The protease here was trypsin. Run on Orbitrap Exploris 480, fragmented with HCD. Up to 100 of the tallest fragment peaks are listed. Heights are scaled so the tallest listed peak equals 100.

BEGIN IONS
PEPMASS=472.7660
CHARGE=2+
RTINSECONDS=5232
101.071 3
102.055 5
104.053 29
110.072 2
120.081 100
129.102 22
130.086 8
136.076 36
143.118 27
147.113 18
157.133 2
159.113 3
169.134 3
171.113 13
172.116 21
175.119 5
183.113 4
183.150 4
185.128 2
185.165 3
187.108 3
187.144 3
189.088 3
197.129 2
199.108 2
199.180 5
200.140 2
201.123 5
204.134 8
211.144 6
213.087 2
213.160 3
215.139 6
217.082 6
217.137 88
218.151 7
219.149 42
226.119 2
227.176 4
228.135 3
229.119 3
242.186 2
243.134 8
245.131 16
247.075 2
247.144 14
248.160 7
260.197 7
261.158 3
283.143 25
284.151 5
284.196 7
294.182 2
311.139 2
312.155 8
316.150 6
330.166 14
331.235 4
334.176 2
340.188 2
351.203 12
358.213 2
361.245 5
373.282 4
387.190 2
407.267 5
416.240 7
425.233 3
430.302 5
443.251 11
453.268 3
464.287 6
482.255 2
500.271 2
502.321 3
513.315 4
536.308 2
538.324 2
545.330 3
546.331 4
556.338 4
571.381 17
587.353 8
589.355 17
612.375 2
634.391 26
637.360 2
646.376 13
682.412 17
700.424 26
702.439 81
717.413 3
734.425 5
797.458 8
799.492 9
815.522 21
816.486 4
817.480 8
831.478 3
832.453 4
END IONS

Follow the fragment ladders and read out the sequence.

Converting the precursor at m/z 472.7660 (2+) to neutral mass gives 943.517 Da.

Series: y; read from: C-terminus; start: water plus a proton (19.018):
y1 147.113: +128.095 = K
y2 204.134: +57.021 = G
y3 351.203: +147.069 = F
y4 464.287: +113.084 = L/I
y6 634.391: +170.104 = a gap consistent with A + V, or G + L/I
y7 797.458: +163.067 = Y
From: last y ion; to: whole peptide (MH+); difference: 147.07 = F

The steps fix FY[170.104 Da]LFGK, where a mass stands for residues that they leave open. Mass does not tell L from I, so L stands for either.

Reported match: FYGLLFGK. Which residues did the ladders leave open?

Gap 170.104 -> GL (170.106)
Its calculated mass is 943.517 Da, and the precursor gives 943.517.

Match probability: 0.99
Matched peaks:
ion	m/z
y1	147.113
y2	204.134
y3	351.203
y4	464.287
y6	634.391
y7	797.458
b2	311.139
y1-H2O	129.102
y1-NH3	130.086
y2-NH3	187.108
y3-NH3	334.176
a2	283.143
F immonium	120.081
Y immonium	136.076
Likely interfering peptide: AVLESVGITDVLAK [z=3] - b2 171.113, y2 218.151, b3 284.196, y3 331.235, y4 430.302, b5 500.271, y5 545.330, y6 646.376, y8 816.486